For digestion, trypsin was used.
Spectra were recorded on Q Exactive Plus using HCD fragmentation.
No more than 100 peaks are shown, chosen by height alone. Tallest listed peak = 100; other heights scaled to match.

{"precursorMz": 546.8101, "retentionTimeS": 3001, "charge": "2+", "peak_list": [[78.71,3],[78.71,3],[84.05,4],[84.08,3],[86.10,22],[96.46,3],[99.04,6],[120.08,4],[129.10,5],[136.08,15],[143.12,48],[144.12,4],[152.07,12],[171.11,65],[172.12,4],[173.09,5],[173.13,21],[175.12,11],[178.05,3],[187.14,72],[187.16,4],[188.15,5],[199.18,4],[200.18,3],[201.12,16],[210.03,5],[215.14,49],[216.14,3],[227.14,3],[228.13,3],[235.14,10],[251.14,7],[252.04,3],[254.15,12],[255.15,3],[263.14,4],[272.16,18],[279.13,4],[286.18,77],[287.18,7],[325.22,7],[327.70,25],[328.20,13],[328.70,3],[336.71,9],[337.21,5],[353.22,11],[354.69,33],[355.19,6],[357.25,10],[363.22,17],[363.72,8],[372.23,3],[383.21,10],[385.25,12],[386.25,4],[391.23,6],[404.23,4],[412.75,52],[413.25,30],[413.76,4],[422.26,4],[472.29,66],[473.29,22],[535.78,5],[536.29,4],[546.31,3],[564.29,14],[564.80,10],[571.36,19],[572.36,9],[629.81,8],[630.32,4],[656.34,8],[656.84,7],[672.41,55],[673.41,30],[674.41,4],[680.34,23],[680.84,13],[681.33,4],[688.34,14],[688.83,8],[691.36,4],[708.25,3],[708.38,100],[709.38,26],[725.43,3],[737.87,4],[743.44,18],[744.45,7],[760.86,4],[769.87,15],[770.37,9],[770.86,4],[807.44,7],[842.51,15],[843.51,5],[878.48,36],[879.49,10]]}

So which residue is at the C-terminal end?
Arginine, i.e. R.

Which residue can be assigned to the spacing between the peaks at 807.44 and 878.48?
The gap equals 71.04 and corresponds to alanine (A), which has a residue mass of 71.04.

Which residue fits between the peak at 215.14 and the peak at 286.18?
With a residue mass of 71.04, alanine (A) matches the gap of 71.04.

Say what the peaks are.
175.12 [y1 +R] | 383.21 [y3 +AH] | 708.38 [y6 +PID] | 354.69 [y6++] | 807.44 [y7 +V] | 404.23 [y7++] | 878.48 [y8 +A] | 215.14 [b2 +TI] | 286.18 [b3 +A] | 187.14 [a2] | 86.10 [imm(L/I)] | 188.15 [a2 iso1] | 216.14 [b2 iso1] | 287.18 [b3 iso1] | 355.19 [y6++ iso1] | 709.38 [y6 iso1] | 879.49 [y8 iso1]

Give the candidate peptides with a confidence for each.
TIAVPIDAHR
Conf.: 99%

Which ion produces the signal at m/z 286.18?
That's b3 at m/z 286.18, in other words the first 3 residues (TIA), charge 1+.

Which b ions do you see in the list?
b2 and b3.